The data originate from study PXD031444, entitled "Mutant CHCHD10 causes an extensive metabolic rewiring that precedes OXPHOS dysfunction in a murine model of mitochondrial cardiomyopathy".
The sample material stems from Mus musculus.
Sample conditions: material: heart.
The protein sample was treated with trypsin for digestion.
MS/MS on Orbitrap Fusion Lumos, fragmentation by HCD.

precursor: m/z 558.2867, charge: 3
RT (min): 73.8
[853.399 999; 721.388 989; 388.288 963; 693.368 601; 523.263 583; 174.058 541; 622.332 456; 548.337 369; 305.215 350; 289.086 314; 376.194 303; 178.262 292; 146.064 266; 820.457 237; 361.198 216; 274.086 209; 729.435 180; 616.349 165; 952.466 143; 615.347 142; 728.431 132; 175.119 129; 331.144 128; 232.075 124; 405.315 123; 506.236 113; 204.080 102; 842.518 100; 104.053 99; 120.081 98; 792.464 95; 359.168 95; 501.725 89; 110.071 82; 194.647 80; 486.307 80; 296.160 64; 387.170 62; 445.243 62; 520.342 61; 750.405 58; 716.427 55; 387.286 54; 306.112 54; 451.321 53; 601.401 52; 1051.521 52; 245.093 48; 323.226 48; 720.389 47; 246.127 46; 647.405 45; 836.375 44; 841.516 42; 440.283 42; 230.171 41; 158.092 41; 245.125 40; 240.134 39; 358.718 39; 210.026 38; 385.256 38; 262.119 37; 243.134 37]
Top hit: [+42.0106]-MDK[+304.2071]VC[+57.0215]AVFGGSR [secure]
Formula: C65[13C]7H118N18[15N]2O21S2 | Calculated monoisotopic mass: 1671.8397 Da | Precursor mass error: -0.9 ppm | Share of listed intensity explained: 68% | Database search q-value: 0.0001 | Protein: 3-oxoacyl-[acyl-carrier-protein] reductase (Cbr4, Q91VT4) | Position in protein: 1-12 | Organism: Mus musculus | Observed mass: 1671.838 Da
Fragment annotation: 175.12 -> y1 +R, 376.19 -> y4 +GGS, 523.26 -> y5 +F, 622.33 -> y6 +V, 693.37 -> y7 +A, 853.40 -> y8 +C[+57.0215], 952.47 -> y9 +V, 750.41 -> y11++ +DK[+304.2071], 174.06 -> b1 +[+42.0106]-M, 289.09 -> b2 +D, 721.39 -> b3 +K[+304.2071], 361.20 -> b3++, 820.46 -> b4 +V, 1051.52 -> b6 +C[+57.0215]A, 158.09 -> y1-NH3, 245.13 -> y2-NH3, 359.17 -> y4-NH3, 506.24 -> y5-NH3, 836.38 -> y8-NH3, 146.06 -> a1, 792.46 -> a4, 204.08 -> internal C[+57.0215]A-CO, 232.08 -> internal C[+57.0215]A, 262.12 -> internal FGG, 331.14 -> internal VC[+57.0215]A, 520.34 -> internal DK[+304.2071]-CO, 548.34 -> internal DK[+304.2071], 647.41 -> internal DK[+304.2071]V, 104.05 -> imm M, 120.08 -> imm F, 305.22 -> tag ion